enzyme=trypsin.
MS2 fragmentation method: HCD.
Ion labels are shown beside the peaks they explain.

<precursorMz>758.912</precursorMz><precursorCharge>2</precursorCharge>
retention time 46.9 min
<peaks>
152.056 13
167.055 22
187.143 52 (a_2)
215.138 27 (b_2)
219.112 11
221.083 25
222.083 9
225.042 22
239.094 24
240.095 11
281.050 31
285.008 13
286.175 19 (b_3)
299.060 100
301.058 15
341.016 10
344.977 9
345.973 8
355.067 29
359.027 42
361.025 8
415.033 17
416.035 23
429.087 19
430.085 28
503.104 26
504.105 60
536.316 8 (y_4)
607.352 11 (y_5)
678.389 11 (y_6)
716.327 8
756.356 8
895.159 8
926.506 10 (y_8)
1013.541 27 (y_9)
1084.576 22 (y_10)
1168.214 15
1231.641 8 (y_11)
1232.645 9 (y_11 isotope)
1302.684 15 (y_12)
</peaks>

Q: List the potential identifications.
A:
1) TIAFASTFAAFLTR	firm

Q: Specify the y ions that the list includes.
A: y4, y5, y6, y8, y9, y10, y11 and y12.

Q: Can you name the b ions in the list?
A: b2 and b3.

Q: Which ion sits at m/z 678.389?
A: Peak m/z 678.389 -> y_6: the last 6 residues (AAFLTR), charge 1+.

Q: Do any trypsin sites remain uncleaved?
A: No, none.